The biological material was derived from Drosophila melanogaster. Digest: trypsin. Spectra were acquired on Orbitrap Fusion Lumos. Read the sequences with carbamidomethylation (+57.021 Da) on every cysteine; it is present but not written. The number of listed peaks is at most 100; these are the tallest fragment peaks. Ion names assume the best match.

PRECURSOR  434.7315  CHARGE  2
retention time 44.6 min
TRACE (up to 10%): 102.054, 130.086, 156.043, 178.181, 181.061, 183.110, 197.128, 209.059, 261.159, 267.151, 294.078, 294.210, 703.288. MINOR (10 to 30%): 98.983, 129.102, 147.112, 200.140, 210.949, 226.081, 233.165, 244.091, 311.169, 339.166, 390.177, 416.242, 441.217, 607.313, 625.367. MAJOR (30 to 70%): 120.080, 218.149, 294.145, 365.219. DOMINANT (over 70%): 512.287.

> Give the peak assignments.
147.112: y1, 218.149: y2, 365.219: y3, 512.287: y4, 625.367: y5, 244.091: b2, 129.102: y1-H2O, 130.086: y1-NH3, 200.140: y2-H2O, 226.081: b2-H2O, 339.166: b3-H2O, 102.054: a1, 233.165: IF-CO internal, 261.159: IF internal, 120.080: Imm-F

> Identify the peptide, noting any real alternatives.
ENIFFAK, very strong

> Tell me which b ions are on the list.
b2.